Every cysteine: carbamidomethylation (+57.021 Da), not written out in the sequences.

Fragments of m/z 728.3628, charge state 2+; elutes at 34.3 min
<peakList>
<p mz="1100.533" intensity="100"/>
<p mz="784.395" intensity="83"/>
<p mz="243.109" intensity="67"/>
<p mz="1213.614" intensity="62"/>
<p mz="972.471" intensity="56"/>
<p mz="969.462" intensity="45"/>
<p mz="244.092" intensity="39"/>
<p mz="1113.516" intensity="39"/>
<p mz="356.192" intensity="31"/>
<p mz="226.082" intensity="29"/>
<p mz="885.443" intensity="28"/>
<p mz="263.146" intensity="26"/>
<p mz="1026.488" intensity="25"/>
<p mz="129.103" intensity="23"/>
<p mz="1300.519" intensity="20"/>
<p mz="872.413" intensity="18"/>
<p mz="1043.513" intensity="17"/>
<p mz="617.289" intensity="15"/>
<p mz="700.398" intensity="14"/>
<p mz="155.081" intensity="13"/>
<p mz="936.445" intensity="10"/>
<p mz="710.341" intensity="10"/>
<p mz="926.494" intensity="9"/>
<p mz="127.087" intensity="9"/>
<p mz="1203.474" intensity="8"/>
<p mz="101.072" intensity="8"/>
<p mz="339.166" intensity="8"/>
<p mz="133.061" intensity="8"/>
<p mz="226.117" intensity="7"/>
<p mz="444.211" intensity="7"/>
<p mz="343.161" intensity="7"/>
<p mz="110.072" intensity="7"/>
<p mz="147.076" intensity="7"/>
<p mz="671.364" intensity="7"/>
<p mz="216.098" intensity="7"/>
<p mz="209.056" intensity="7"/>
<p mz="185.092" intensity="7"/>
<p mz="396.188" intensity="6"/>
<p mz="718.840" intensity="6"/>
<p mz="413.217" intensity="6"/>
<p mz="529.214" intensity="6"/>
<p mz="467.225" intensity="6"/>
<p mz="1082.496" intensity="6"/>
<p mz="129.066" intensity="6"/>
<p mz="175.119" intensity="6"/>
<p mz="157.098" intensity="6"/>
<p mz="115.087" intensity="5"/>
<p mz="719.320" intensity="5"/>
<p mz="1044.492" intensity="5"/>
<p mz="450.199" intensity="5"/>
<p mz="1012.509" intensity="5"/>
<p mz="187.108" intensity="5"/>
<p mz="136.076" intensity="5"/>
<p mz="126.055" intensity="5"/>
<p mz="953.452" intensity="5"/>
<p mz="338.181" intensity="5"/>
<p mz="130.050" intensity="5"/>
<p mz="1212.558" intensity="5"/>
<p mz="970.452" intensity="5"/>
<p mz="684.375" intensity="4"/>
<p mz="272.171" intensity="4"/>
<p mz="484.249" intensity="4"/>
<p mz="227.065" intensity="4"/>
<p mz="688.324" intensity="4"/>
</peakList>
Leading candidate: NQLGASTPSRPQAE (confidence 0.99)
Elemental formula: C59H98N20O23
Precursor error: -0.2 ppm
Explained intensity: 58%
Cleavages seen: 7 of 13
Taxon: Mus musculus
Order not fixed by the main ion series: N1-Q2, P8-R10, P11-E14
Ions assigned: [(1100.533, "y(11)"), (784.395, "y(7)"), (243.109, "b(2)"), (1213.614, "y(12)"), (972.471, "y(9)"), (356.192, "b(3)"), (226.082, "b(2)-NH3"), (885.443, "y(8)"), (1026.488, "y(10)-NH3"), (1043.513, "y(10)"), (101.072, "imm. Q"), (339.166, "b(3)-NH3"), (226.117, "int PQ"), (444.211, "y(4)"), (216.098, "int GAS"), (185.092, "int PS"), (396.188, "b(4)-NH3"), (413.217, "b(4)"), (467.225, "b(5)-NH3"), (129.066, "int GA"), (157.098, "int PS-CO"), (1012.509, "b(10)"), (338.181, "b(3)-H2O"), (130.050, "y(1)-H2O"), (484.249, "b(5)")]

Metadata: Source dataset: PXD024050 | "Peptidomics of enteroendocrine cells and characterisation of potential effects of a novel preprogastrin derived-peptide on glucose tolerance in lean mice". The sample was taken from Mus musculus. No protease was used to prepare these peptides. Acquisition was done on Q Exactive.